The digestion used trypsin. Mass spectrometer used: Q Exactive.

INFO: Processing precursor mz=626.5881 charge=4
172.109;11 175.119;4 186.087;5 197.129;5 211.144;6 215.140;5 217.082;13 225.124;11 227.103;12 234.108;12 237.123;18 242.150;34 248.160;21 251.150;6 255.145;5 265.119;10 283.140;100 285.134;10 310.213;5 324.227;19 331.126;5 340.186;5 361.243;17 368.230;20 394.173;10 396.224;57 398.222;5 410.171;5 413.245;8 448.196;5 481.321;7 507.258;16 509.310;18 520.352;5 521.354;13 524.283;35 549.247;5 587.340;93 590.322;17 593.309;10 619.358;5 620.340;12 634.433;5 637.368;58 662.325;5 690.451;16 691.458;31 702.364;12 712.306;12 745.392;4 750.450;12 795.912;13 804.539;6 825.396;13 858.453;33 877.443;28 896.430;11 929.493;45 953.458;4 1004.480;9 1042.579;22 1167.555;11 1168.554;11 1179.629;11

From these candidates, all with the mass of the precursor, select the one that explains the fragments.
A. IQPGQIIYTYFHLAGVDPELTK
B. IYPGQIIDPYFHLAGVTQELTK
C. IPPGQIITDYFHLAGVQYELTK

A, sequence IQPGQIIYTYFHLAGVDPELTK. Per candidate, the matched b and y ions number 17 for A, 2 for B and 3 for C.

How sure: 99%
Fragment ions:
| m/z | ion |
|---|---|
| 248.160 | y2 +TK |
| 361.243 | y3 +L |
| 587.340 | y5 +PE |
| 702.364 | y6 +D |
| 858.453 | y8 +GV |
| 929.493 | y9 +A |
| 1042.579 | y10 +L |
| 1179.629 | y11 +H |
| 590.322 | y11^2 |
| 745.392 | y13^2 +YF |
| 795.912 | y14^2 +T |
| 877.443 | y15^2 +Y |
| 242.150 | b2 +IQ |
| 396.224 | b4 +PG |
| 524.283 | b5 +Q |
| 637.368 | b6 +I |
| 750.450 | b7 +I |
| 225.124 | b2-17 |
| 507.258 | b5-17 |
| 619.358 | b6-18 |
| 620.340 | b6-17 |
| 368.230 | a4 |
| 186.087 | internal GQ |
| 197.129 | internal LT-18 |
| 215.140 | internal LT |
| 227.103 | internal PE |
| 237.123 | internal YT-28 |
| 251.150 | internal HL |
| 265.119 | internal YT |
| 283.140 | internal QPG |
| 285.134 | internal FH |
| 340.186 | internal PEL |
| 398.222 | internal FHL |
| 448.196 | internal YFH |
| 509.310 | internal PGQII |
| 549.247 | internal TYFH |